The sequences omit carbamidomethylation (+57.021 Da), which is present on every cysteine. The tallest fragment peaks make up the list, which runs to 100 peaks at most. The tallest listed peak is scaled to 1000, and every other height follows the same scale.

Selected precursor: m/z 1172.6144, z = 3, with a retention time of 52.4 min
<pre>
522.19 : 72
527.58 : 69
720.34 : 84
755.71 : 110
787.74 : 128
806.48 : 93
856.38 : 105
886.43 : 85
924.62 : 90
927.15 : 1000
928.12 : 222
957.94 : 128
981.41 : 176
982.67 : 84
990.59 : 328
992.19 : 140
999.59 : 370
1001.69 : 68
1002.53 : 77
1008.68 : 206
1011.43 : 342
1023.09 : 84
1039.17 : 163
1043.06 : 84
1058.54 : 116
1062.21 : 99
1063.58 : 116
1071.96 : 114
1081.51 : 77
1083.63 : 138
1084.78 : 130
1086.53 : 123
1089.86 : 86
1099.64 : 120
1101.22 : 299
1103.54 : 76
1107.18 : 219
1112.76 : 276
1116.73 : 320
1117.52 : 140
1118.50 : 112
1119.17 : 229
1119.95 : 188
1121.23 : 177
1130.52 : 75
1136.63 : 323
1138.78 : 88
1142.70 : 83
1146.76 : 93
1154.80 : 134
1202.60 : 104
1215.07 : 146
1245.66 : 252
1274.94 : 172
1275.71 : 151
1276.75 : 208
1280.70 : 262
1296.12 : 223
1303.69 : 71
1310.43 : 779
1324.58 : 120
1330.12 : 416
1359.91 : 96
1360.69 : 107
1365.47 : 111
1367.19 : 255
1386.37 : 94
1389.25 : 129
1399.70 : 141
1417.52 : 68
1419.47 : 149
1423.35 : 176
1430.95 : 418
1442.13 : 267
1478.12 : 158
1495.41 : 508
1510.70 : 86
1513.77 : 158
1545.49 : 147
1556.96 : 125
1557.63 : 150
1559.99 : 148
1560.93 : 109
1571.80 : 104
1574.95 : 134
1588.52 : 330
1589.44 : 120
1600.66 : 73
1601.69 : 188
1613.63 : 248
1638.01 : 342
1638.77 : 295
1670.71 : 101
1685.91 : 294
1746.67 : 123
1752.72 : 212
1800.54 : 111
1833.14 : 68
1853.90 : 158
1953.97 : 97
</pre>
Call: IKVSVEQIANVVLYSSDYYVKPVASEETQEK (confidence 0.90)
Calculated monoisotopic mass: 3514.8083 Da
Precursor mass error: +3.7 ppm
Share of listed intensity explained: 21%
Order not shown by the fragments: I1-K2, S4-V5, Q7-I8, N10-V12, Y14-D17, Y18-V20, K21-E26, E27-K31
Ion assignments:
| m/z | ion |
|---|---|
| 527.58 | b5 |
| 1002.53 | y9-18 |
| 1062.21 | y18^2+ |
| 1245.66 | y11 |
| 1274.94 | y22^2+ |
| 1280.70 | b12 |
| 1310.43 | y23^2+ |
| 1430.95 | y25^2+ |
| 1442.13 | b26^2+ |
| 1495.41 | y26^2+ |
| 1556.96 | b14 or b28^2+ |
| 1588.52 | y28^2+ |
| 1638.01 | y29^2+ |
| 1670.71 | y14 |

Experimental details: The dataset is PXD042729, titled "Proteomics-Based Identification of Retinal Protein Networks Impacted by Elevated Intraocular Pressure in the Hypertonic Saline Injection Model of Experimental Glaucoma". Species sampled: Rattus norvegicus. The sample: strain: Brown Norway; material: retina. Cleaved with trypsin. Instrument | LTQ Orbitrap Velos. Fragment masses are of low resolution, good to about 0.5 m/z.